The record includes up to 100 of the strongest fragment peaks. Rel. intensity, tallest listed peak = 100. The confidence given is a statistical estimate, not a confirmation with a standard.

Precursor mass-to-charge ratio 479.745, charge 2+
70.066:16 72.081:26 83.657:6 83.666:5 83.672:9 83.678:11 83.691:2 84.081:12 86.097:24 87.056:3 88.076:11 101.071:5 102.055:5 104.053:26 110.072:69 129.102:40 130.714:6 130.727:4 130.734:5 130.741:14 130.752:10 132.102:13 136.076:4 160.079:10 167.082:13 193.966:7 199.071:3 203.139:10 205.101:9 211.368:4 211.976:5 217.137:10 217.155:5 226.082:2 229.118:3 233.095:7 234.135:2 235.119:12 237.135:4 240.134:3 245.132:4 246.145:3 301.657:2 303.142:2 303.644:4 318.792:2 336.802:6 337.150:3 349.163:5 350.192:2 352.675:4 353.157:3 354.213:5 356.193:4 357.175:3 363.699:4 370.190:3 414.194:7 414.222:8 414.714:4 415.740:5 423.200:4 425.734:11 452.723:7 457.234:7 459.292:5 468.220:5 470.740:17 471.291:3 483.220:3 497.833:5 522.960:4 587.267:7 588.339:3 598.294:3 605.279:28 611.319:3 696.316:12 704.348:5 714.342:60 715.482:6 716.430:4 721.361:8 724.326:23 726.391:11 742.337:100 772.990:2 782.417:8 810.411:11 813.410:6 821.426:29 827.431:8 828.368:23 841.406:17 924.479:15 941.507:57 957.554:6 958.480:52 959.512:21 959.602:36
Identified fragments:
- y2, 217.155
- y3, 354.213
- y7, 821.426
- b2, 235.119
- b3, 349.163
- b5, 605.279
- b5²⁺, 303.142
- b6, 742.337
- b7, 841.406
- b5-H2O, 587.267
- b6-H2O, 724.326
- a6, 714.342
- a7, 813.410
- prec-H2O²⁺, 470.740
- prec, 958.480
- int(PNQQ), 468.220
- int(PNQQHV), 704.348
- P immonium, 70.066
- V immonium, 72.081
- N immonium, 87.056
- Q immonium, 101.071
- H immonium, 110.072
Assignment: HPNQQHVV (prob. 99%)
Explained intensity: 43%
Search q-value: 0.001
Protein: Nucleoporin Nup43 (NUP43, Q8NFH3)
Location: 226-233
Species: Homo sapiens
Stretches of unproven order: none

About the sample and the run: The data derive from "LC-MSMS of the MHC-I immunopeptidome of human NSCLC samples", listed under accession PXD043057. Sample: Homo sapiens. Conditions of this sample: material: lung tumor tissue; clinical group: non-small cell lung carcinoma; extract: MHC class I immunoprecipitation (W6/32), eluted peptides. Take into account that no protease digestion was applied to these peptides. Recorded on orbitrap.